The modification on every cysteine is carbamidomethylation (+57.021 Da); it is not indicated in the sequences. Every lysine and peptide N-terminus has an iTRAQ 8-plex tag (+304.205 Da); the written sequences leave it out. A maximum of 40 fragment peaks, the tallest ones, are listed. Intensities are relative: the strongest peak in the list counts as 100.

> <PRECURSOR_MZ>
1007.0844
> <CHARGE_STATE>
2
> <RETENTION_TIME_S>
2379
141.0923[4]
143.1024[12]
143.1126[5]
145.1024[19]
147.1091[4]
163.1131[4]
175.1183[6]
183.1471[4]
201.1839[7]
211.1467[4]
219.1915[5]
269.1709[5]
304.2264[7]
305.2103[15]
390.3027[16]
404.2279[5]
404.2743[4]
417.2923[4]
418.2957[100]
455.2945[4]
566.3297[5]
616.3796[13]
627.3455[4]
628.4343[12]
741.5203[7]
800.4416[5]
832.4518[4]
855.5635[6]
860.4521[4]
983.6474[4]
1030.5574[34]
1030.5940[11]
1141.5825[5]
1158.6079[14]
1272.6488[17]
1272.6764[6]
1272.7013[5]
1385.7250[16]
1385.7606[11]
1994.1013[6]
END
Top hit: LPILNQPTSEIVASAR (confidence 0.99)
Mods: only the fixed ones
Molecular formula: C82[13C]7H153N24[15N]O27
Theoretical neutral mass: 2012.1573 Da
Precursor mass error: -1.5 ppm
Matched intensity: 65%
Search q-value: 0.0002
From protein: Perilipin-2 (Plin2, P43883)
Taxon: Mus musculus
Neutral mass: 2012.154 Da
Stretches of unproven order: P2-I3, P7-T8, S9-E10, I11-V12, A13-A15
Identified fragments: y1 = 175.1183, y4 = 404.2279, y6 = 616.3796, y8 = 832.4518, y10 = 1030.5574, y11 = 1158.6079, y12 = 1272.6488, y13 = 1385.7250, b1 = 418.2957, b3 = 628.4343, b4 = 741.5203, b5 = 855.5635, y11-NH3 = 1141.5825, a1 = 390.3027, int(PILNQ) = 566.3297, whole tag = 305.2103

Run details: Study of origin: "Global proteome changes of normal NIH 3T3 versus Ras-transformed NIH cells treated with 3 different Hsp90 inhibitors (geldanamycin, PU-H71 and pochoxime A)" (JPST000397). The sample was taken from Mus musculus. Experimental condition: material: cultured fibroblast cells; time: 24 h treatment; medium: DMEM with 10% fetal bovine serum; mixed in run: normal NIH-3T3 and Ras-transformed NIH-3T3 cells treated with vehicle (DMSO), geldanamycin, PU-H71 or pochoxime A. Digestion was done with trypsin. MS instrument: TripleTOF 5600.